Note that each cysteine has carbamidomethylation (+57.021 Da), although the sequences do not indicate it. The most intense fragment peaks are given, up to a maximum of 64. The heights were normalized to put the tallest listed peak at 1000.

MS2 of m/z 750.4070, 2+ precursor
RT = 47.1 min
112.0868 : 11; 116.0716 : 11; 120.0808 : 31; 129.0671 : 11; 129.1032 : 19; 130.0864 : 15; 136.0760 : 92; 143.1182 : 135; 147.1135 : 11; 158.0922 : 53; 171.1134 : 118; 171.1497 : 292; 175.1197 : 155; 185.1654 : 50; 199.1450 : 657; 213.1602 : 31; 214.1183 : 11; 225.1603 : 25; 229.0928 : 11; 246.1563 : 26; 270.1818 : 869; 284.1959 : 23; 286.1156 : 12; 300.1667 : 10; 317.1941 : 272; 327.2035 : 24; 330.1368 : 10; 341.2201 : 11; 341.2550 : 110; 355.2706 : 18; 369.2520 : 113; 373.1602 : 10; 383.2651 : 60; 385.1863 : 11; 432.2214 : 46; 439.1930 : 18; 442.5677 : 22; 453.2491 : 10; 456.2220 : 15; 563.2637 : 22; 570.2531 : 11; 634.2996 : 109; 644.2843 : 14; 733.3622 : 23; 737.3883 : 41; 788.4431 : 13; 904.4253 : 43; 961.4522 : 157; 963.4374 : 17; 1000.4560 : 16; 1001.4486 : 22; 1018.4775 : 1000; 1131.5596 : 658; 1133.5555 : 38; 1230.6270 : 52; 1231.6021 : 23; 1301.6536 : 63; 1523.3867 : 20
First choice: VVAVIGGGNVAMDAAR, near certain, 99%
Calculated mass: 1498.7926 Da | Matched intensity: 91% | Source protein: Glutamate synthase (NADPH), homotetrameric (HMPREF9195_00911, A0AA87TGR8) | Protein positions: 324-339 | Neutral mass: 1498.799 Da | Order not fixed by the main ion series: G8-N9
Matched peaks: Imm-R-17 (112.0868); VA-28 internal (143.1182); y1-17 (158.0922); VA internal (171.1134); a2 (171.1497); y1 (175.1197); VI-28 internal (185.1654); b2 (199.1450); VI internal (213.1602); NV internal (214.1183); GGN internal (229.0928); y2 (246.1563); b3 (270.1818); AVI internal (284.1959); GGGN internal (286.1156); y3-17 (300.1667); y3 (317.1941); VIGG internal (327.2035); AVIG internal (341.2201); a4 (341.2550); b4 (369.2520); VAVI internal (383.2651); y4 (432.2214); y5 (563.2637); y6 (634.2996); y7 (733.3622); y9 (904.4253); y10 (961.4522); y11-18 (1000.4560); y11-17 (1001.4486); y11 (1018.4775); y12 (1131.5596); y13 (1230.6270); y14 (1301.6536)

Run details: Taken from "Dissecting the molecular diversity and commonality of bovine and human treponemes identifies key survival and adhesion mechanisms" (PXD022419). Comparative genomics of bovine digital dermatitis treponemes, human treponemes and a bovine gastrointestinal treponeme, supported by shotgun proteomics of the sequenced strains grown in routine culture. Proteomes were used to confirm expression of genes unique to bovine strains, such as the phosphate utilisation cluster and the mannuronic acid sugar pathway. Conditions of this sample: organism: Treponema sp. T19; material: cell pellet. Proteolytic enzyme: trypsin. Note that the instrument was Q Exactive.